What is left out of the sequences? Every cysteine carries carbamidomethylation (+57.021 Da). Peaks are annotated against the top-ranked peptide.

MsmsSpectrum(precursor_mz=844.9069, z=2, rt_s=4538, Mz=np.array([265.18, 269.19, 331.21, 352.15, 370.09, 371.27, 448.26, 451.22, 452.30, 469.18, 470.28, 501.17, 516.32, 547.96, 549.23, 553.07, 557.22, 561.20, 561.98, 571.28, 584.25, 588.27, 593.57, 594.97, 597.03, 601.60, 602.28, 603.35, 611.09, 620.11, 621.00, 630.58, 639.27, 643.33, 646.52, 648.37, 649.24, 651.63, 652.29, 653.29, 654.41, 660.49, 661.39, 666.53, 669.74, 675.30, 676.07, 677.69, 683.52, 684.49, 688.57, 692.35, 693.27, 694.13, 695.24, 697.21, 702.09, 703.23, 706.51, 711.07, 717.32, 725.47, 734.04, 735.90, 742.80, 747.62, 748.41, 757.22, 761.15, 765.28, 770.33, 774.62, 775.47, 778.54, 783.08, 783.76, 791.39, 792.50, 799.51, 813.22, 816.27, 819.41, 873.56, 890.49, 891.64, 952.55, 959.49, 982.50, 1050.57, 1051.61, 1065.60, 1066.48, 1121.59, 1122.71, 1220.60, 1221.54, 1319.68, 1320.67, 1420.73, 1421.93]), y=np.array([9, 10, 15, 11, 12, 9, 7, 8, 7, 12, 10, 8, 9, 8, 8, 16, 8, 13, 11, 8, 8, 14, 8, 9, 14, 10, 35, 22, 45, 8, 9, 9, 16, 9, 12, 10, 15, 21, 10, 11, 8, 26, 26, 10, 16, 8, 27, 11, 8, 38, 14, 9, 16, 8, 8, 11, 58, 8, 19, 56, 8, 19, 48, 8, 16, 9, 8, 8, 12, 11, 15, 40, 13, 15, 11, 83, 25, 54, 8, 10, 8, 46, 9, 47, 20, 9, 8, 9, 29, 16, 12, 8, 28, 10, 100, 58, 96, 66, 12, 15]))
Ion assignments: 269.19 (y2 +YS), 370.09 (y3 +T), 469.18 (y4 +V), 639.27 (y6 +AV), 799.51 (y7 +C), 448.26 (b4), 649.24 (b6 +SN), 706.51 (b7 +G), 819.41 (b8 +I), 890.49 (b9 +A), 1050.57 (b10 +C), 1121.59 (b11 +A), 1220.60 (b12 +V), 611.09 (b12 2+), 1319.68 (b13 +V), 1420.73 (b14 +T), 711.07 (b14 2+), 792.50 (b15 2+ +Y), 352.15 (y3-H2O), 451.22 (y4-H2O), 873.56 (b9-NH3), 891.64 (b9 M+1), 1051.61 (b10 M+1), 1122.71 (b11 M+1), 1221.54 (b12 M+1), 1320.67 (b13 M+1)
Possible identities:
1. GYARSNGIACAVVTYS - 0.99
Modifications: only the fixed ones | Elemental formula: C72H113N21O24S | Monoisotopic mass: 1687.7988 Da | Backbone bonds with an ion: 11 of 15 | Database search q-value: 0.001 | Organism: Schizosaccharomyces pombe | Peptide ends: one end was not made by the enzyme | Order not fixed by the main ion series: G1-R4, S5-N6

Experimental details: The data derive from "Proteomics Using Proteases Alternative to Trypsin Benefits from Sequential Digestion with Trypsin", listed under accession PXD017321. The sample was sourced from Schizosaccharomyces pombe OY26. Experimental condition: strain: oy26; material: whole cell lysate; extract: in-gel digest with GluC. The digestion used Glu-C. Fragmentation was carried out by CID, with LTQ Orbitrap Elite as the instrument. The fragment scans are low resolution (about ±0.5 m/z).